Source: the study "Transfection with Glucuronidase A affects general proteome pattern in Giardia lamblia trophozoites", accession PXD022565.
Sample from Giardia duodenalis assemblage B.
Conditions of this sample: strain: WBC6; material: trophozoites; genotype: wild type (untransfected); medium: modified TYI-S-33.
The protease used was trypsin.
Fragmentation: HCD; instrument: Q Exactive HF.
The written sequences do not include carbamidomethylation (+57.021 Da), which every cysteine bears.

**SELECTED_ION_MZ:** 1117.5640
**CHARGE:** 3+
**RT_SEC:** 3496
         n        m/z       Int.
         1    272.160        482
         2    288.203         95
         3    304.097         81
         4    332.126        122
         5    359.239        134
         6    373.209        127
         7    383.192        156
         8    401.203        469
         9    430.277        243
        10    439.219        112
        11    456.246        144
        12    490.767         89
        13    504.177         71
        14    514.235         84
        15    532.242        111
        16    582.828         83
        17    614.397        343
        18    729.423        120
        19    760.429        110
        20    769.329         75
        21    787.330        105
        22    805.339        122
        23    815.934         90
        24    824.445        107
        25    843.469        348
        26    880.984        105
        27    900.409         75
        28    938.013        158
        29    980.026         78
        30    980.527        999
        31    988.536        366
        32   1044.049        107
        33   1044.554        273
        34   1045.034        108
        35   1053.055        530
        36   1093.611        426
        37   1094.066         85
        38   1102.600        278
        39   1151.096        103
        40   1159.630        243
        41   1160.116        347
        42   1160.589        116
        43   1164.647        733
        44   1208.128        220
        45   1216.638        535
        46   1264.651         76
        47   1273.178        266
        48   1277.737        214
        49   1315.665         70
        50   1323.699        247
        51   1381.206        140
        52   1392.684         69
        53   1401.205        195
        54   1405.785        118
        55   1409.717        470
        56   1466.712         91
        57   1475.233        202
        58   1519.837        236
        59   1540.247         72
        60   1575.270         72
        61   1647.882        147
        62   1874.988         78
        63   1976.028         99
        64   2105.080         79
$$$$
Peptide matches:
- SLAEMGDTLNNVETNLQNQIAIHNDAIAALR at M+1 (90%)
PTMs: none
Elemental formula: C140H233N43O50S
Calculated monoisotopic mass: 3348.6732 Da
Matched intensity: 88%
Backbone bonds with an ion: 26 of 30
Peak labels:
288.20	y2
359.24	y3
430.28	y4
614.40	y6
729.42	y7
843.47	y8
980.53	y9
490.77	y9^2
1093.61	y10
1164.65	y11
582.83	y11^2
1277.74	y12
1405.79	y13
1519.84	y14
760.43	y14^2
1647.88	y15
824.45	y15^2
880.98	y16^2
938.01	y17^2
988.54	y18^2
2105.08	y19
1053.06	y19^2
1102.60	y20^2
1216.64	y22^2
1273.18	y23^2
1323.70	y24^2
1381.21	y25^2
1409.72	y26^2
1475.23	y27^2
1575.27	y29^2
272.16	b3
401.20	b4
532.24	b5
805.34	b8
815.93	y15-NH3^2
980.03	y18-NH3^2
1044.05	y19-H2O^2
1044.55	y19-NH3^2
1094.07	y20-NH3^2
1151.10	y21-NH3^2
1208.13	y22-NH3^2
1264.65	y23-NH3^2
1401.21	y26-NH3^2
1466.71	y27-NH3^2
383.19	b4-H2O
514.24	b5-H2O
787.33	b8-H2O
900.41	b9-H2O
373.21	a4
304.10	int. MGD
332.13	int. AEM